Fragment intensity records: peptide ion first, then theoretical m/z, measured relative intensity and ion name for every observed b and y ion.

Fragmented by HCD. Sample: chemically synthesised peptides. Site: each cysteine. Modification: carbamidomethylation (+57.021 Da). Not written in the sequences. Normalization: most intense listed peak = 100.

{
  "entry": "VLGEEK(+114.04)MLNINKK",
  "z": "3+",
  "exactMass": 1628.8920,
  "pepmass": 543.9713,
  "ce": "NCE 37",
  "peaks": [[1231.683, 12, "y9"], [1102.640, 27, "y8"], [860.502, 100, "y7"], [765.919, 25, "y12++"], [729.462, 73, "y6"], [709.377, 56, "y11++"], [680.866, 29, "y10++"], [616.378, 77, "y5"], [551.824, 23, "y8++"], [502.335, 35, "y4"], [389.251, 61, "y3"], [275.208, 36, "y2"], [270.181, 6, "b3"], [213.160, 37, "b2"], [147.113, 45, "y1"]]
}

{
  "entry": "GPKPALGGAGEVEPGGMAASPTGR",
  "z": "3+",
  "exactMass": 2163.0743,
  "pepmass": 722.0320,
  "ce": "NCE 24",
  "peaks": [[1163.605, 40, "b13"], [1130.526, 13, "y12"], [1034.563, 13, "b12"], [1001.483, 60, "y11"], [935.495, 13, "b11"], [904.431, 13, "y10"], [847.409, 7, "y9"], [824.412, 3, "b19++"], [790.388, 7, "y8"], [788.893, 7, "b18++"], [753.375, 7, "b17++"], [749.430, 7, "b9"], [708.333, 10, "y15++"], [687.854, 3, "b16++"], [659.347, 23, "y7"], [588.310, 17, "y6"], [582.306, 17, "b13++"], [565.767, 7, "y12++"], [564.350, 7, "b6"], [517.785, 10, "b12++"], [517.273, 13, "y5"], [501.245, 100, "y11++"], [468.251, 10, "b11++"], [430.241, 10, "y4"], [283.176, 7, "b3"]]
}

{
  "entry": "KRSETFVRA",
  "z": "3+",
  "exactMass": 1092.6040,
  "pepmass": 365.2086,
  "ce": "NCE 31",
  "peaks": [[809.415, 3, "y7"], [722.383, 2, "y6"], [602.326, 2, "b5"], [593.341, 26, "y5"], [501.278, 7, "b4"], [492.293, 90, "y4"], [483.262, 25, "y8++"], [372.235, 2, "b3"], [345.224, 100, "y3"], [301.666, 2, "b5++"], [285.203, 2, "b2"], [251.143, 5, "b4++"], [246.650, 8, "y4++"], [246.156, 22, "y2"]]
}

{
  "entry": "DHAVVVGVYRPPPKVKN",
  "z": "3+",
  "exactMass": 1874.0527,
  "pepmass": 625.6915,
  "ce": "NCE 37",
  "peaks": [[1353.800, 2, "y12"], [1254.732, 4, "y11"], [1197.710, 1, "y10"], [1098.642, 2, "y9"], [811.991, 4, "y15++"], [779.477, 7, "y7"], [776.472, 3, "y14++"], [758.425, 1, "b14++"], [726.938, 4, "y13++"], [682.425, 4, "y6"], [678.357, 2, "b7"], [677.404, 3, "y12++"], [627.870, 2, "y11++"], [621.336, 3, "b6"], [548.799, 3, "b10++"], [522.267, 10, "b5"], [423.199, 19, "b4"], [360.224, 4, "y3"], [324.130, 54, "b3"], [261.156, 22, "y2"], [253.093, 100, "b2"], [212.103, 3, "b4++"], [133.061, 6, "y1"]]
}

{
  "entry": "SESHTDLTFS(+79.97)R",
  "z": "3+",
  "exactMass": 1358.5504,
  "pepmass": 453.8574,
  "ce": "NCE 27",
  "peaks": [[770.332, 46, "b7"], [657.247, 100, "b6"], [590.233, 17, "y4"], [441.173, 33, "b4"], [329.127, 16, "b6++"], [295.620, 14, "y4++"], [217.082, 47, "b2"], [175.119, 36, "y1"]]
}

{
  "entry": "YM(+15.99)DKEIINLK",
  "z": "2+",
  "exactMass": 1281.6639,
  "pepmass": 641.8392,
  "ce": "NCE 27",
  "peaks": [[1136.566, 29, "b9"], [1023.482, 29, "b8"], [972.572, 100, "y8"], [909.439, 29, "b7"], [857.545, 29, "y7"], [796.355, 29, "b6"], [729.451, 43, "y6"], [683.271, 14, "b5"], [600.408, 29, "y5"], [560.308, 57, "y9++"], [512.244, 29, "b8++"], [487.324, 29, "y4"], [426.133, 14, "b3"], [374.240, 43, "y3"], [311.106, 43, "b2"], [260.197, 43, "y2"], [147.113, 43, "y1"]]
}

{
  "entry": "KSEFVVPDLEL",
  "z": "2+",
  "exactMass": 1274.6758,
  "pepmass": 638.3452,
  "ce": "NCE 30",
  "peaks": [[1144.589, 21, "b10"], [1015.546, 47, "b9"], [902.462, 63, "b8"], [787.435, 3, "b7"], [690.382, 100, "b6"], [685.377, 13, "y6"], [591.314, 37, "b5"], [586.308, 45, "y5"], [492.245, 5, "b4"], [451.735, 2, "b8++"], [374.229, 4, "y3"], [345.177, 3, "b3"], [261.145, 9, "y2"], [216.134, 3, "b2"], [132.102, 34, "y1"]]
}

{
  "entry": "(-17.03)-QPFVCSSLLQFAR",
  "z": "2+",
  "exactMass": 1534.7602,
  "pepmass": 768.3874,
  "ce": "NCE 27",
  "peaks": [[1290.619, 4, "b11"], [1180.614, 6, "y10"], [1081.546, 100, "y9"], [1015.492, 2, "b9"], [921.515, 77, "y8"], [902.408, 3, "b8"], [834.483, 34, "y7"], [747.451, 22, "y6"], [702.292, 6, "b6"], [634.367, 45, "y5"], [615.260, 23, "b5"], [590.811, 6, "y10++"], [541.277, 10, "y9++"], [521.283, 50, "y4"], [455.229, 56, "b4"], [393.224, 48, "y3"], [356.160, 11, "b3"], [246.156, 23, "y2"], [209.092, 5, "b2"], [175.119, 23, "y1"]]
}

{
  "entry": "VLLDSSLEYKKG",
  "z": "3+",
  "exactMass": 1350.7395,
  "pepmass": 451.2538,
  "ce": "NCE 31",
  "peaks": [[1026.510, 51, "y9"], [911.483, 52, "y8"], [824.451, 17, "y7"], [737.419, 18, "y6"], [728.419, 11, "b7"], [624.335, 34, "y5"], [570.301, 100, "y10++"], [513.759, 46, "y9++"], [495.293, 32, "y4"], [456.245, 48, "y8++"], [412.729, 11, "y7++"], [369.213, 5, "y6++"], [332.229, 28, "y3"], [213.160, 72, "b2"], [204.134, 35, "y2"]]
}

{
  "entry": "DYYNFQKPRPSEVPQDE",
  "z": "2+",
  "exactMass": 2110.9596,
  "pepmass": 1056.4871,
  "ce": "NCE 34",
  "peaks": [[1624.775, 3, "b13"], [1556.770, 2, "y13"], [1525.707, 6, "b12"], [1409.702, 7, "y12"], [1281.643, 22, "y11"], [1212.580, 5, "b9"], [1153.548, 68, "y10"], [1056.479, 30, "b8"], [998.974, 3, "y16++"], [982.961, 5, "b16++"], [925.447, 5, "b15++"], [917.442, 4, "y15++"], [900.395, 3, "y8"], [835.910, 2, "y14++"], [831.331, 2, "b6"], [812.891, 5, "b13++"], [778.889, 2, "y13++"], [763.357, 8, "b12++"], [703.272, 17, "b5"], [587.267, 6, "y5"], [556.204, 17, "b4"], [488.199, 100, "y4"], [442.161, 19, "b3"], [391.146, 11, "y3"], [279.098, 39, "b2"], [263.087, 5, "y2"], [148.060, 3, "y1"]]
}

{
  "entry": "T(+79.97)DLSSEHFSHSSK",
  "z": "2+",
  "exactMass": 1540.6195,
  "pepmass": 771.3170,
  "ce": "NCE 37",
  "peaks": [[1360.613, 8, "y12"], [1245.586, 10, "y11"], [1132.502, 100, "y10"], [1045.470, 54, "y9"], [958.438, 29, "y8"], [829.395, 75, "y7"], [692.336, 73, "y6"], [680.810, 8, "y12++"], [623.297, 39, "y11++"], [566.755, 48, "y10++"], [545.268, 73, "y5"], [523.239, 17, "y9++"], [479.723, 3, "y8++"], [458.236, 42, "y4"], [415.201, 21, "y7++"], [321.177, 82, "y3"], [297.048, 5, "b2"], [234.145, 53, "y2"], [147.113, 28, "y1"]]
}

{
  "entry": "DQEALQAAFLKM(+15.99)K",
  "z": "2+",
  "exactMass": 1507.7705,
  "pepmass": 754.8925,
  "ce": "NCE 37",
  "peaks": [[1265.692, 4, "y11"], [1136.650, 4, "y10"], [1065.613, 9, "y9"], [952.528, 6, "y8"], [824.470, 13, "y7"], [753.433, 12, "y6"], [682.396, 12, "y5"], [557.257, 7, "b5"], [535.327, 11, "y4"], [444.173, 38, "b4"], [422.243, 19, "y3"], [373.135, 64, "b3"], [294.148, 25, "y2"], [244.093, 100, "b2"], [147.113, 6, "y1"]]
}

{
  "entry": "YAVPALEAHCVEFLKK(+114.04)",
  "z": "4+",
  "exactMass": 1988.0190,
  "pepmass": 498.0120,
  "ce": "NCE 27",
  "peaks": [[1037.545, 2, "y7"], [877.514, 4, "y6"], [828.432, 13, "y13++"], [779.906, 19, "y12++"], [778.446, 7, "y5"], [744.393, 19, "b7"], [687.845, 6, "y10++"], [649.403, 6, "y4"], [623.324, 5, "y9++"], [615.350, 2, "b6"], [587.805, 3, "y8++"], [585.647, 7, "y14+++"], [552.624, 100, "y13+++"], [519.276, 3, "y7++"], [502.335, 3, "y3"], [502.266, 1, "b5"], [389.251, 5, "y2"], [334.176, 11, "b3"], [261.156, 6, "y1"], [235.108, 62, "b2"]]
}

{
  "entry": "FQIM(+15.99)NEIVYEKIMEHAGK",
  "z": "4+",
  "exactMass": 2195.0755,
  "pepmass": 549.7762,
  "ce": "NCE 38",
  "peaks": [[1205.598, 8, "y10"], [1042.535, 14, "y9"], [913.492, 18, "y8"], [785.397, 28, "y7"], [779.339, 11, "b6"], [709.379, 5, "y12++"], [672.313, 35, "y6"], [652.837, 14, "y11++"], [650.297, 7, "b5"], [603.303, 20, "y10++"], [554.284, 2, "y14+++"], [541.273, 23, "y5"], [536.254, 12, "b4"], [521.771, 6, "y9++"], [516.269, 5, "y13+++"], [457.250, 12, "y8++"], [412.230, 41, "y4"], [389.218, 40, "b3"], [276.134, 100, "b2"], [275.171, 39, "y3"], [204.134, 33, "y2"], [147.113, 19, "y1"]]
}